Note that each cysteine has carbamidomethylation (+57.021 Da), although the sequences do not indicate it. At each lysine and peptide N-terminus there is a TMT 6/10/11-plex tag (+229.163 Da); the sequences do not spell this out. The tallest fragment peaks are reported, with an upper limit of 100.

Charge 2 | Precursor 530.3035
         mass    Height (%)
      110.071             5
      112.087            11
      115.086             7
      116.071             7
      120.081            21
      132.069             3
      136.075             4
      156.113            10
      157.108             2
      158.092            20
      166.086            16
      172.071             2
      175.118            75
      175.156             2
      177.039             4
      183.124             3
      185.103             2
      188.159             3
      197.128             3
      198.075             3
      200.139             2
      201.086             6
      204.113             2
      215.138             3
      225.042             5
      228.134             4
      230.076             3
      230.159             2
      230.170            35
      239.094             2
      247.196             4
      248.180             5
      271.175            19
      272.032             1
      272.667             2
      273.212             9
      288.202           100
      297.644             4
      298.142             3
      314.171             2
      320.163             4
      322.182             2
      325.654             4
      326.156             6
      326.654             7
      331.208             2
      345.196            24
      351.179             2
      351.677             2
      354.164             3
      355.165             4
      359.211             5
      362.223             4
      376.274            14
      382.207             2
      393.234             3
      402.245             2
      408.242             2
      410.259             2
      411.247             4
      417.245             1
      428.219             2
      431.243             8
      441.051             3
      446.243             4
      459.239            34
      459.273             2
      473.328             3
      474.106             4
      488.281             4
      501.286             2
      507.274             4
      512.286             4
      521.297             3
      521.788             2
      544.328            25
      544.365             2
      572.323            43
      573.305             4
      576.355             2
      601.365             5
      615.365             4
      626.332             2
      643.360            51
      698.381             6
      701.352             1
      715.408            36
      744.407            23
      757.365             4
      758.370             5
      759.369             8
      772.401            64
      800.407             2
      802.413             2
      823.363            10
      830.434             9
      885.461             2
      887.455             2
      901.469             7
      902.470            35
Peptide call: DNIAEIR
Conf.: 0.99
Monoisotopic mass: 1058.5923 Da
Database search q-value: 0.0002
Order not fixed by the main ion series: none
Matched peaks: 175.118 [y1] | 288.202 [y2] | 417.245 [y3] | 488.281 [y4] | 601.365 [y5] | 715.408 [y6] | 345.196 [b1] | 459.239 [b2] | 572.323 [b3] | 643.360 [b4] | 772.401 [b5] | 157.108 [y1-H2O] | 158.092 [y1-NH3] | 271.175 [y2-NH3] | 698.381 [y6-NH3] | 626.332 [b4-NH3] | 431.243 [a2] | 544.328 [a3] | 615.365 [a4] | 744.407 [a5] | 521.297 [parent-H2O²⁺] | 521.788 [parent-NH3²⁺] | 200.139 [int NI-CO] | 201.086 [int AE] | 228.134 [int NI] | 314.171 [int IAE] | 112.087 [Imm-R-NH3] | 230.170 [whole tag]

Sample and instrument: The sample originates from Chlamydomonas reinhardtii. Enzymatic digestion was performed using trypsin. The fragments were produced by HCD.